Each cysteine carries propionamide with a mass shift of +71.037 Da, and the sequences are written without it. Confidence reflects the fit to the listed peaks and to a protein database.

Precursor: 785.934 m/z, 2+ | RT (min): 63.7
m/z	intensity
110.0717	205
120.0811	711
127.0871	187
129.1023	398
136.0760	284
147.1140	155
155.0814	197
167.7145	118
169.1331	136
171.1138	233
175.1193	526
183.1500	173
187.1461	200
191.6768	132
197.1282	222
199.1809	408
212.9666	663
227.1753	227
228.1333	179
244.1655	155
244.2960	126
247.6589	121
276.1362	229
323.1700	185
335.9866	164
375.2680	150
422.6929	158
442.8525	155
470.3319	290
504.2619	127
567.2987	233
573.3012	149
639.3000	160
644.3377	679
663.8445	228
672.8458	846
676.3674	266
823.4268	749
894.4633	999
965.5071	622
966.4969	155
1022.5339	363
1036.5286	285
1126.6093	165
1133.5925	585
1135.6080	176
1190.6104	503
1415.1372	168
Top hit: LLGPGPAAAFSVSVER
Match probability: 99%
Modifications: none
Chemical formula: C71H115N19O21
Explained intensity: 60%
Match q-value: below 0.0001
Protein match: Alpha-N-acetylglucosaminidase (NAGLU, G3MXZ7)
Neutral mass: 1569.853 Da
Fragment ions:
ion	m/z
immonium F	120.0811
internal GP-CO	127.0871
internal GP	155.0814
internal LG	171.1138
y1	175.1193
a2	199.1809
b2	227.1753
internal PGPA	323.1700
y11++	567.2987
y13++	644.3377
y14-H2O++	663.8445
y14++	672.8458
y6	676.3674
y7	823.4268
y8	894.4633
y9	965.5071
y10	1036.5286
y11	1133.5925
y12	1190.6104

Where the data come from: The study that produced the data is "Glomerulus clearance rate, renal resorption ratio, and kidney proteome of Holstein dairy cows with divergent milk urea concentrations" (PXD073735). Material from Bos taurus was analysed. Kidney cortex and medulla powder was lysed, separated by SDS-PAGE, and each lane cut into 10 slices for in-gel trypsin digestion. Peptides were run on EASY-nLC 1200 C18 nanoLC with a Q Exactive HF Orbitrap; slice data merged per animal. Experimental condition: strain: German Holstein; material: kidney cortex and medulla; medium: total mixed ration, 15% crude protein. Enzymatic digestion was performed using trypsin. Instrument: Q Exactive HF.